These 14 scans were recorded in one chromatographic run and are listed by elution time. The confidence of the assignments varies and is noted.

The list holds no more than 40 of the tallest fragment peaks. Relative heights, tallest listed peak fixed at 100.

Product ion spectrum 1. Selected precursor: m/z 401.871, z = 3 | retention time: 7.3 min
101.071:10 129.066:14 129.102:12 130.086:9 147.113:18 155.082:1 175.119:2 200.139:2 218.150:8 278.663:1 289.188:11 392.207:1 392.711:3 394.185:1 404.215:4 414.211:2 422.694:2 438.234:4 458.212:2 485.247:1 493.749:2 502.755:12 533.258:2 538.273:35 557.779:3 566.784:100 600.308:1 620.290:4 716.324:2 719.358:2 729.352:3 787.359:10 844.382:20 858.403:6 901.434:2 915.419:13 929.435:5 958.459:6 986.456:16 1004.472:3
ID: AGAERVSEDAAK
How sure: 99%
Theoretical neutral mass: 1202.5891 Da | Bonds covered: 11 of 11 | Organism: Methanococcus maripaludis | Measured neutral mass: 1202.591 Da
Identified fragments:
566.784 y11(2+)
538.273 y10(2+)
147.113 y1
986.456 b10
129.066 b2
915.419 b9
129.102 y1-H2O
502.755 y9(2+)
289.188 y3
101.071 a2
130.086 y1-NH3
218.150 y2
958.459 a10
404.215 y4
620.290 y6
438.234 y8(2+)
557.779 y11-H2O(2+)
719.358 y7
200.139 y2-H2O
533.258 y5
493.749 y9-H2O(2+)
458.212 b9(2+)
414.211 internal GAER
485.247 b5

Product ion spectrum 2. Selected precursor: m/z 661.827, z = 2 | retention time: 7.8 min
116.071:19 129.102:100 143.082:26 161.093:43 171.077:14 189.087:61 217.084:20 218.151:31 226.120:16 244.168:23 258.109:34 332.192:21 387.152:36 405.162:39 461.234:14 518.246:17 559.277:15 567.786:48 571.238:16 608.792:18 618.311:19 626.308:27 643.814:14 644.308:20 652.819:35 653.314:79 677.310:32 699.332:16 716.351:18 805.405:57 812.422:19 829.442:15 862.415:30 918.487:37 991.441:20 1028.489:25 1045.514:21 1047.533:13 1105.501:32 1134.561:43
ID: STSELKTDENKA
How sure: 99%
Theoretical neutral mass: 1321.6361 Da | Bonds covered: 9 of 11 | Organism: Methanococcus maripaludis | Measured neutral mass: 1321.639 Da
Identified fragments:
653.314 parent-NH3(2+)
189.087 b2
805.405 y7
567.786 y10(2+)
1134.561 y10
161.093 a2
405.162 b4
918.487 y8
387.152 b4-H2O
652.819 parent-H2O(2+)
258.109 b3-H2O
1105.501 b10
677.310 y6
218.151 y2
862.415 b8
332.192 y3
217.084 internal SE
618.311 y11(2+)
608.792 b11-NH3(2+)
518.246 b5
559.277 y10-NH3(2+)
171.077 b2-H2O
461.234 y4
1047.533 y9

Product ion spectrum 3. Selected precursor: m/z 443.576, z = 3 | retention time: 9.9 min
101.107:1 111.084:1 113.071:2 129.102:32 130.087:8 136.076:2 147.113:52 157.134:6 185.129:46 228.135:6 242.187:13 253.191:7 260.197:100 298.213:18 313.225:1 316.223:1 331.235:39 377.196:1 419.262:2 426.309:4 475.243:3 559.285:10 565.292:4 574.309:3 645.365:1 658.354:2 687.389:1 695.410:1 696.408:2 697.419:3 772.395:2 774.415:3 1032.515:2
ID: no reliable match
Measured neutral mass: 1327.706 Da

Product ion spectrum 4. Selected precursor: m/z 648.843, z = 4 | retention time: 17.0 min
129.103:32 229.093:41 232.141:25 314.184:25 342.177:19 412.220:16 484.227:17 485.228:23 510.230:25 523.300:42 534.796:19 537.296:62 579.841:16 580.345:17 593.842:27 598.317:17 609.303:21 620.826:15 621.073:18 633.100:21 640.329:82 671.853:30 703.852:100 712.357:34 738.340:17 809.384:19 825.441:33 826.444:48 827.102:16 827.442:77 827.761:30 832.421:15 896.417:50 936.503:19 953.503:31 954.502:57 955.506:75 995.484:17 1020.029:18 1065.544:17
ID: IGQGAKPGIGGHLPGEKVSAEVSM[Oxidation]TR
How sure: 90%
Theoretical neutral mass: 2591.3490 Da | Bonds covered: 9 of 25 | Organism: Methanococcus maripaludis | Measured neutral mass: 2591.343 Da
Identified fragments:
703.852 y13(2+)
537.296 b12(2+)
896.417 y8
671.853 y13-CH4SO(2+)
593.842 b13(2+)
510.230 y4
609.303 y5
809.384 y7
995.484 y9
598.317 internal PGEKVS
738.340 y6
827.102 y25(3+)
412.220 internal PGEK
832.421 y8-CH4SO

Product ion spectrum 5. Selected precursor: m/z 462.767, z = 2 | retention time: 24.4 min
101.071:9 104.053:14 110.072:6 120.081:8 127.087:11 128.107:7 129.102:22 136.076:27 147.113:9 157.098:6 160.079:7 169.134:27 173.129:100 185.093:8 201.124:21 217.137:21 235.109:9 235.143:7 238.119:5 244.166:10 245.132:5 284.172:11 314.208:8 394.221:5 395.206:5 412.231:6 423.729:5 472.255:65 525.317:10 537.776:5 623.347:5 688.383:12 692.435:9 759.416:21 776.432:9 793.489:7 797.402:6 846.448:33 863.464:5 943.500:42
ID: MTAVYVLK
How sure: 90%
Theoretical neutral mass: 923.5150 Da | Bonds covered: 3 of 7 | Organism: Methanococcus maripaludis | Measured neutral mass: 923.519 Da
Identified fragments:
136.076 immonium Y
129.102 y1-H2O
104.053 immonium M
147.113 y1
692.435 y6
793.489 y7
Likely also present: TVLMPSAYIQHK (3+, m/z 463.25): b2 201.124, y2 284.172, b3 314.208, y3 412.231, y4 525.317, y6 759.416, y7 846.448, y8 943.500

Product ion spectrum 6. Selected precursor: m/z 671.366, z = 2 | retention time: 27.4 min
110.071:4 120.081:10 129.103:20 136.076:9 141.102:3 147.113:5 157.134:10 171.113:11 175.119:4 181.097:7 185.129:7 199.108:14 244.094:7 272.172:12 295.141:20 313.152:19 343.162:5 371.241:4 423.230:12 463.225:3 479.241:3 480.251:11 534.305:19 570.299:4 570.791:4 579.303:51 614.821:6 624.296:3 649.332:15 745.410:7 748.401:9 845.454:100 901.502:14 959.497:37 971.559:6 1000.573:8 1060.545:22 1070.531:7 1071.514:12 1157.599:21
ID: LAPTNPVDYVPR
How sure: 99%
Theoretical neutral mass: 1340.7089 Da | Bonds covered: 11 of 11 | Organism: Methanococcus maripaludis | Measured neutral mass: 1340.717 Da
Identified fragments:
845.454 y7
579.303 y10(2+)
959.497 y8
1060.545 y9
1157.599 y10
295.141 internal PTN-H2O
313.152 internal PTN
534.305 y4
649.332 y5
199.108 internal PT
423.230 y7(2+)
272.172 y2
171.113 internal PT-CO
480.251 y8(2+)
157.134 a2
136.076 immonium Y
748.401 y6
185.129 b2
181.097 internal PT-H2O
614.821 y11(2+)
570.299 y10-H2O(2+)
371.241 y3
570.791 y10-NH3(2+)
175.119 y1
624.296 internal PTNPVD

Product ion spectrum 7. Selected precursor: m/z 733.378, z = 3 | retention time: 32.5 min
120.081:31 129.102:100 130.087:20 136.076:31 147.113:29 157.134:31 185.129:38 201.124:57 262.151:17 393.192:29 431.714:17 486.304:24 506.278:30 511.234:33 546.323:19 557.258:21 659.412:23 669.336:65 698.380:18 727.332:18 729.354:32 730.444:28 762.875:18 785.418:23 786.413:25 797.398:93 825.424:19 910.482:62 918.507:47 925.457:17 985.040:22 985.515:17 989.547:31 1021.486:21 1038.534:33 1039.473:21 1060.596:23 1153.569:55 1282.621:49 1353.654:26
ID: FAIRDMGM[Oxidation]TVAAGMAIQVTAK
How sure: 55%
Other contenders: FAIRDM[Oxidation]GMTVAAGMAIQVTAK [35%]
Positional isomers that this scan does not fully resolve.
Organism: Methanococcus maripaludis | Measured neutral mass: 2197.112 Da
Identified fragments, assuming the first:
129.102 y1-H2O
201.124 y2-NH3
918.507 y9
511.234 b9-H2O(2+)
989.547 y10
120.081 immonium F
147.113 y1
730.444 y7
659.412 y6
1060.596 y11
1039.473 b9
130.087 y1-NH3
546.323 y5
925.457 y18-NH3(2+)
Likely also present: IAEDQIQYLMSR (2+, m/z 733.87): b2 185.129, y2 262.151, y3 393.192, y4 506.278, b5 557.258, y5 669.336, y6 797.398, y7 910.482, y9 1153.569, y10 1282.621, y11 1353.654

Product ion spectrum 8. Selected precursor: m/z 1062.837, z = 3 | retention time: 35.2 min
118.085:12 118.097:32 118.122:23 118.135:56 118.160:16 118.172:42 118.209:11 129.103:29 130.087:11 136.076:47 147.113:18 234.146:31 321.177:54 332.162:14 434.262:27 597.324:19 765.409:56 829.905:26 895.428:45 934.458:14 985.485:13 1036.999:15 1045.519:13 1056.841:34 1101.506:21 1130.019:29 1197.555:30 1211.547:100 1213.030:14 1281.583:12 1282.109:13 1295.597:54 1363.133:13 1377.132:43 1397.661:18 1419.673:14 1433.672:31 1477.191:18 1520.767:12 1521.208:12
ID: WAEAMREISGRLEEMPGEEGYPAYLSSK
How sure: 90%
Theoretical neutral mass: 3185.4798 Da | Bonds covered: 11 of 27 | Organism: Methanococcus maripaludis | Measured neutral mass: 3185.489 Da
Identified fragments:
1211.547 b21(2+)
765.409 y7
321.177 y3
1295.597 b23(2+)
136.076 immonium Y
895.428 b15(2+)
1377.132 b24(2+)
1056.841 parent-H2O(3+)
234.146 y2
1433.672 b25(2+)
129.103 y1-H2O
1130.019 b20(2+)
434.262 y4
829.905 b14(2+)
1101.506 b19(2+)
597.324 y5
147.113 y1
1397.661 y13
1477.191 b26(2+)
1036.999 b18(2+)
332.162 internal YPA
985.485 y9
130.087 y1-NH3

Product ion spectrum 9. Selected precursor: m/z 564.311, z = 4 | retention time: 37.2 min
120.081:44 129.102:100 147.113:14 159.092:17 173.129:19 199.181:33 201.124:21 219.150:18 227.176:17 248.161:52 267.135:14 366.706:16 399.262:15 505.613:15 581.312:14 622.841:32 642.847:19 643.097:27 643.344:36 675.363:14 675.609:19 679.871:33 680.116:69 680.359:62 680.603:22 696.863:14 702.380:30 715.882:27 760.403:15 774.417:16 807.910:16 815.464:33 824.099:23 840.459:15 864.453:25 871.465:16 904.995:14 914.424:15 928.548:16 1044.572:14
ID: AGAFVEALKDAELVNDHITLK
How sure: 60%
Measured neutral mass: 2253.215 Da
Identified fragments:
129.102 y1-H2O
120.081 immonium F
840.459 y7
147.113 y1
675.363 y12-H2O(2+)
904.995 y16(2+)

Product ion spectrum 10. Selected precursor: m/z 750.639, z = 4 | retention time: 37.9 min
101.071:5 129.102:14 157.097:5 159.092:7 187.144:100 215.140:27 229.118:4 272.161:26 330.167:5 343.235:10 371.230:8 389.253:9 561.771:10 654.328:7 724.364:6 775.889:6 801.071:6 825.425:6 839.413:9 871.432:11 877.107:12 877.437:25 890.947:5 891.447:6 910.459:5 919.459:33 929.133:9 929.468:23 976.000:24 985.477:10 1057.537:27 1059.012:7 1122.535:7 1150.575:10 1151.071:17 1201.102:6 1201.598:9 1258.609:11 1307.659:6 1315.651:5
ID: TLGVIDTWYLGMVKDGKHNFYGDTLR
How sure: 99%
Theoretical neutral mass: 2998.5011 Da | Bonds covered: 18 of 25 | Organism: Methanococcus maripaludis | Measured neutral mass: 2998.527 Da
Identified fragments:
187.144 a2
919.459 y16(2+)
1057.537 y18(2+)
215.140 b2
272.161 b3
877.437 y22(3+)+i
976.000 y17(2+)
929.468 y24(3+)+i
1151.071 y19(2+)+i
129.102 internal GV-CO
877.107 y22(3+)
1258.609 y21(2+)
871.432 y7
561.771 y9(2+)
985.477 y8
1150.575 y19(2+)
343.235 a4
929.133 y24(3+)
839.413 y21(3+)
1201.598 y20(2+)+i
389.253 y3
371.230 b4
159.092 immonium W
1122.535 y9
654.328 y11(2+)
775.889 y13(2+)
724.364 y6
825.425 y14(2+)
891.447 y15(2+)+i
801.071 y20(3+)
1201.102 y20(2+)
1307.659 y11
157.097 internal GV
910.459 y16-H2O(2+)
330.167 internal IDT
890.947 y15(2+)
229.118 internal ID

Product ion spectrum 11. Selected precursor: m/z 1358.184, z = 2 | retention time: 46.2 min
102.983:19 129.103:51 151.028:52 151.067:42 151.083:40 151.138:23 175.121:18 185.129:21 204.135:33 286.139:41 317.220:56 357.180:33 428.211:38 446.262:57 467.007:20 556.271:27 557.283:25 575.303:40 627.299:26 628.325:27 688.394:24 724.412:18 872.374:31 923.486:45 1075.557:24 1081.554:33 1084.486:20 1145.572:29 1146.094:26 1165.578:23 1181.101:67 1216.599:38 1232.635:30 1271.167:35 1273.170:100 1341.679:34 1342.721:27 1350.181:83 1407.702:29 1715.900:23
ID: GDLAAQAEDMGLTVIRQEELEELGK
How sure: 90%
Theoretical neutral mass: 2714.3433 Da | Bonds covered: 10 of 24 | Organism: Methanococcus maripaludis | Measured neutral mass: 2714.353 Da
Identified fragments:
446.262 y4
317.220 y3
129.103 y1-H2O
286.139 b3
575.303 y5
428.211 b5
204.135 y2
357.180 b4
556.271 b6
627.299 b7
557.283 y5-H2O
688.394 y6

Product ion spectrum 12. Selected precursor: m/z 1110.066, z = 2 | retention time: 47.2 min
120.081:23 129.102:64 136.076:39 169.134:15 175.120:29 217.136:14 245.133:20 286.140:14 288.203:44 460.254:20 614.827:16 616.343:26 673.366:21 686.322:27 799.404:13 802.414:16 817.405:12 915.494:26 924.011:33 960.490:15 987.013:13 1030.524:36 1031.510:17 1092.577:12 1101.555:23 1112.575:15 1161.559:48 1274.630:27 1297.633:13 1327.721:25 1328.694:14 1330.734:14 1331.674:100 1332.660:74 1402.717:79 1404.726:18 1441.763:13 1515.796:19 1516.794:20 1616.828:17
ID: IMAESATLAGLMDIENVGDLR
How sure: 99%
Theoretical neutral mass: 2218.0974 Da | Bonds covered: 14 of 20 | Organism: Methanococcus maripaludis | Measured neutral mass: 2218.117 Da
Identified fragments:
1331.674 y12
1402.717 y13
1161.559 y10
288.203 y2
1030.524 y9
175.120 y1
686.322 b7-H2O
1274.630 y11
915.494 y8
1101.555 parent-NH3(2+)
673.366 y6
460.254 y4
1516.794 y14+i
245.133 b2
1515.796 y14
1616.828 y15
802.414 y7
217.136 a2
286.140 internal GDL
799.404 b8-H2O
817.405 b8

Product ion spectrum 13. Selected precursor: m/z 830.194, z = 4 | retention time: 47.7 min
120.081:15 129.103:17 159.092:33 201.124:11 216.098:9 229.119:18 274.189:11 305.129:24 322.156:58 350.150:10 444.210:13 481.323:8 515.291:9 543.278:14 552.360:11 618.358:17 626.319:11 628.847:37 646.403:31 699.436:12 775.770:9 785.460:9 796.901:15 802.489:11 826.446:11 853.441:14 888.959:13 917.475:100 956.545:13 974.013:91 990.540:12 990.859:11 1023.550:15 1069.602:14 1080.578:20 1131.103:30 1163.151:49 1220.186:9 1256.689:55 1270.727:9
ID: WYGGSVETLPLLEKNNFLPELDAISKEVR
How sure: 60%
Measured neutral mass: 3316.747 Da
Identified fragments:
322.156 a2
1256.689 y11
1163.151 y20(2+)
628.847 y11(2+)
159.092 immonium W
618.358 y5
120.081 immonium F
274.189 y2
802.489 y7
350.150 b2
775.770 y20(3+)
785.460 y7-NH3

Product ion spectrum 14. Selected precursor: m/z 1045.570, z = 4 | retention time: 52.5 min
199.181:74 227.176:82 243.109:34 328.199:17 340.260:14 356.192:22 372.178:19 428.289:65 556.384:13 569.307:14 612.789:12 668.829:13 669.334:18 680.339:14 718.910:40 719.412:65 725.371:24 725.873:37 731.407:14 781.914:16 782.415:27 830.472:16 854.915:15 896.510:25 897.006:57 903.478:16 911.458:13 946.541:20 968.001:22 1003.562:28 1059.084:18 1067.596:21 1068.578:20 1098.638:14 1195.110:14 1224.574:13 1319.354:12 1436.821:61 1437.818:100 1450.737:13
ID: LLISGDTQQHLDQILEELQNVGANIPEIENANLKPALK
How sure: 60%
Measured neutral mass: 4178.251 Da
Identified fragments:
1437.818 y13+i
227.176 b2
199.181 a2
719.412 y13(2+)+i
428.289 y4
1436.821 y13
718.910 y13(2+)
725.873 b13(2+)+i
243.109 internal GAN
782.415 b14(2+)+i
896.510 y17(2+)
725.371 b13(2+)
356.192 internal LQN
372.178 internal LEE
781.914 b14(2+)
340.260 b3
556.384 y5

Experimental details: Species in the dataset: Nitratidesulfovibrio vulgaris str. Hildenborough and Methanococcus maripaludis S2. Sample conditions: treatment: monoculture; material: whole cells; medium: CCMA medium, anaerobic, 37 °C; time: stationary phase. The digestion used trypsin. The measurements used Orbitrap Exploris 480 as the mass spectrometer and HCD for fragmentation.